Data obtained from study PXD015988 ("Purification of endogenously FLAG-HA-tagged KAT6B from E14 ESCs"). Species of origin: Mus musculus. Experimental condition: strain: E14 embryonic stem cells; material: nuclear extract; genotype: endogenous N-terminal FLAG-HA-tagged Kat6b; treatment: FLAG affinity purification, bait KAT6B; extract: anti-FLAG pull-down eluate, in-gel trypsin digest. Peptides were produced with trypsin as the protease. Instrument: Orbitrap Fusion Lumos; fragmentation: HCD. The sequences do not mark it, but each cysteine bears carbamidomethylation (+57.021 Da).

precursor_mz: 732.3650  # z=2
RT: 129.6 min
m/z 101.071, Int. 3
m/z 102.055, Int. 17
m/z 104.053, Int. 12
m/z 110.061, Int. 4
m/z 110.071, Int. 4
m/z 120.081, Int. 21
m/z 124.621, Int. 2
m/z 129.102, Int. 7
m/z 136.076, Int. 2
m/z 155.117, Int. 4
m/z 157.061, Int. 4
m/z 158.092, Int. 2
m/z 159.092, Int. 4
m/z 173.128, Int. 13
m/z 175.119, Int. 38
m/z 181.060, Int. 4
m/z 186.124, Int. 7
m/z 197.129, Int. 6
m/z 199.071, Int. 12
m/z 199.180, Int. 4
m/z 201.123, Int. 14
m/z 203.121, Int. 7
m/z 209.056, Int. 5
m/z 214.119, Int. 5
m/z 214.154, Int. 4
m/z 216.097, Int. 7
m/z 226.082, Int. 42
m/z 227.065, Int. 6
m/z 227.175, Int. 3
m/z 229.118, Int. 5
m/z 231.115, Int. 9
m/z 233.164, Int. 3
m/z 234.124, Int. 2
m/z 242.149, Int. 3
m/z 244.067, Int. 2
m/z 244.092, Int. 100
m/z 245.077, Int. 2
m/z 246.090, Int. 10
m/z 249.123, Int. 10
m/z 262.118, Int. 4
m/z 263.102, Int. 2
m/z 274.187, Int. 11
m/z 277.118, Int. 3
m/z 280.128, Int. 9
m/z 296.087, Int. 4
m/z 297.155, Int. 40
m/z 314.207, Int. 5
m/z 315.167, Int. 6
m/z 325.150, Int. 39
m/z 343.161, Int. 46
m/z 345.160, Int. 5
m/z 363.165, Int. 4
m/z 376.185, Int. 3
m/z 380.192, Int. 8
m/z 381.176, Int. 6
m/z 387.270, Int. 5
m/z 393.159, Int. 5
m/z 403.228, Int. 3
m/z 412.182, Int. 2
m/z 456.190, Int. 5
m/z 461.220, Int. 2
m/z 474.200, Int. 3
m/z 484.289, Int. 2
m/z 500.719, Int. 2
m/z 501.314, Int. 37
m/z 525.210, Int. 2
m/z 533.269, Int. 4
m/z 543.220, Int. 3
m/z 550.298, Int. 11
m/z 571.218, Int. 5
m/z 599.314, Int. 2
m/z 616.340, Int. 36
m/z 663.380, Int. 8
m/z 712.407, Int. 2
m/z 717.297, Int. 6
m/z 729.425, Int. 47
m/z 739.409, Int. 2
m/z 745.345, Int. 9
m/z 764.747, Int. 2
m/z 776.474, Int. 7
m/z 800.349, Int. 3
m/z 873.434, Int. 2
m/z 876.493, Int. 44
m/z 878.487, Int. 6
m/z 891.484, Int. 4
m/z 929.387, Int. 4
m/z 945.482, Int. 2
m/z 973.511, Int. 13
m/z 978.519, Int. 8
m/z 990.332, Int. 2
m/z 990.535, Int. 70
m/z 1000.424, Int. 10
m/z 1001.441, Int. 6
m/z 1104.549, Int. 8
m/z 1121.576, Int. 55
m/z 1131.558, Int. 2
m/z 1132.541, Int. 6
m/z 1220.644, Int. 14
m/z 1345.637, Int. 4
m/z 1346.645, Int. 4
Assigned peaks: [(175.12, "y1 +R"), (274.19, "y2 +V"), (387.27, "y3 +L"), (501.31, "y4 +N"), (616.34, "y5 +D"), (729.43, "y6 +I"), (876.49, "y7 +F"), (990.54, "y8 +N"), (1121.58, "y9 +M"), (1220.64, "y10 +V"), (244.09, "b2 +EN"), (343.16, "b3 +V"), (474.20, "b4 +M"), (158.09, "y1-NH3"), (484.29, "y4-NH3"), (599.31, "y5-NH3"), (973.51, "y8-NH3"), (1104.55, "y9-NH3"), (226.08, "b2-H2O"), (227.07, "b2-NH3"), (325.15, "b3-H2O"), (456.19, "b4-H2O"), (571.22, "b5-NH3"), (717.30, "b6-H2O"), (102.06, "a1"), (216.10, "a2"), (315.17, "a3"), (186.12, "internal NV-CO"), (201.12, "internal ID-CO"), (203.12, "internal VM-CO"), (214.12, "internal NV"), (229.12, "internal ID"), (231.12, "internal VM"), (234.12, "internal NF-CO"), (246.09, "internal MN"), (262.12, "internal NF"), (345.16, "internal NVM"), (376.19, "internal FID"), (393.16, "internal MNF"), (104.05, "immonium M"), (120.08, "immonium F")]
Top hit: ENVMNFIDNLVR (firm, 99%)
Modified residues: none | Mass error: -5.7 ppm | Backbone bonds with an ion: 10 of 11 | From protein: Origin recognition complex subunit 3 (Orc3, Q9JK30) | Protein positions: 560-571